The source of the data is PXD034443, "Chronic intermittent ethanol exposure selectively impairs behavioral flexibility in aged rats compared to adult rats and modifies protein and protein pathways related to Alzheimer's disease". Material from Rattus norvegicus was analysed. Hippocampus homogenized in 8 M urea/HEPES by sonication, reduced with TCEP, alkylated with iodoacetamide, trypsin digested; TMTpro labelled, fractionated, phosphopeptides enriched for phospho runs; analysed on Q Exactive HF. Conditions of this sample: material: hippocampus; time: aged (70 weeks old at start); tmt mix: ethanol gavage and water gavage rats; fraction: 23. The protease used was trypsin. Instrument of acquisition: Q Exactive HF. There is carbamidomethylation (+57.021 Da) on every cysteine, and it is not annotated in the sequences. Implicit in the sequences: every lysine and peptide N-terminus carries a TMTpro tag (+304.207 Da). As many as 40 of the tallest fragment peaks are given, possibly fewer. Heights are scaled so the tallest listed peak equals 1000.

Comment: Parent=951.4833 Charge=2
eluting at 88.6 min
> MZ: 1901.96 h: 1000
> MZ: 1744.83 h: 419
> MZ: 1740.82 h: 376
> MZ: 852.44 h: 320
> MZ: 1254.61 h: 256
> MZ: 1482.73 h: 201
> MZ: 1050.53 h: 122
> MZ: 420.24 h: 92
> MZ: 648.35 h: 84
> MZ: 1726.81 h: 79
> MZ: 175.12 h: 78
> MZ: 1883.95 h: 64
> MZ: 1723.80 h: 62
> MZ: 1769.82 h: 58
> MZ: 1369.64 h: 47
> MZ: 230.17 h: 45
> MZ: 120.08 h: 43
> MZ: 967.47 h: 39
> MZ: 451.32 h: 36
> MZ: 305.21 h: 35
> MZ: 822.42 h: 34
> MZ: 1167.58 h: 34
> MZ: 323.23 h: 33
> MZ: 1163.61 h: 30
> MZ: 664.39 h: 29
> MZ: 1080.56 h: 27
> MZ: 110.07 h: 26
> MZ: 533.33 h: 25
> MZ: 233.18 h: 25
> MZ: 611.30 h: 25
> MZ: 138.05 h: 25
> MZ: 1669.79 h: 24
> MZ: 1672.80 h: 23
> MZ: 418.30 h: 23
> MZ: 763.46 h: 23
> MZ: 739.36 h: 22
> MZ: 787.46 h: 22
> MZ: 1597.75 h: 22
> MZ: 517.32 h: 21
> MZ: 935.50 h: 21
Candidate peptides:
* DLN(deam)SSIDLQSFMAR, probability 99%
PTMs: deamidation on N3
Molecular formula: C75[13C]7H133N19[15N]2O28S
Calculated monoisotopic mass: 1900.9525 Da
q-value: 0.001
From protein: Ras/Rap GTPase-activating protein SynGAP (Syngap1, Q9QUH6)
Residues: 762-775
Measured neutral mass: 1900.952 Da
Residues the ladder does not order: S10-A13
Fragment annotation: 120.08 [immonium F] | 175.12 [y1] | 305.21 [cleaved tag] | 420.24 [b1] | 533.33 [b2] | 611.30 [y5] | 648.35 [b3] | 739.36 [y6] | 822.42 [b5] | 852.44 [y7] | 935.50 [b6] | 967.47 [y8] | 1050.53 [b7] | 1080.56 [y9] | 1163.61 [b8] | 1167.58 [y10] | 1254.61 [y11] | 1369.64 [y12] | 1482.73 [y13] | 1901.96 [prec]